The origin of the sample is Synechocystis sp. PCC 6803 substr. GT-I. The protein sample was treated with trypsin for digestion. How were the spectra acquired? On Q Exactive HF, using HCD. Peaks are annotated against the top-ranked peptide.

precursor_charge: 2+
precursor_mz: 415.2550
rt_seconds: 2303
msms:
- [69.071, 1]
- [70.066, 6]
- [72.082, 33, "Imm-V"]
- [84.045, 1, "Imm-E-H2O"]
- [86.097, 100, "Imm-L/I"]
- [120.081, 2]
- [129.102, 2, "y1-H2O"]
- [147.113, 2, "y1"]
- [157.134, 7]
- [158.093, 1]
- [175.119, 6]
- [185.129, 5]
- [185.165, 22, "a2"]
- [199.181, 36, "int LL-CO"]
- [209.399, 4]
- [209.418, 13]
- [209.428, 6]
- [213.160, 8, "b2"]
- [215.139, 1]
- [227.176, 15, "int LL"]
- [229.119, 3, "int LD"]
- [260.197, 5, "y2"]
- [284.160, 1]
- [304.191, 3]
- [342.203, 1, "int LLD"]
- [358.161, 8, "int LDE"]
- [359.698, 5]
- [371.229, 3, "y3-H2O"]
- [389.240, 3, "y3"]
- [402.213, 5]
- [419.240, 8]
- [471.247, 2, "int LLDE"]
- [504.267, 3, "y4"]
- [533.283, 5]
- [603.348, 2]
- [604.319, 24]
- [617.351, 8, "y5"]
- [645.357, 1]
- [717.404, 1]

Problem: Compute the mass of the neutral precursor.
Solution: (m/z − 1.00728) × 2 = 828.495 Da.

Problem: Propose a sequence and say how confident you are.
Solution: VLLDEIK (confidence 98%)

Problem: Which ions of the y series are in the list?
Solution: y1, y2, y3, y4 and y5.

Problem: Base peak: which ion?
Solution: The peak at m/z 86.097 comes from Imm-L/I, that is, the immonium ion of leucine or isoleucine.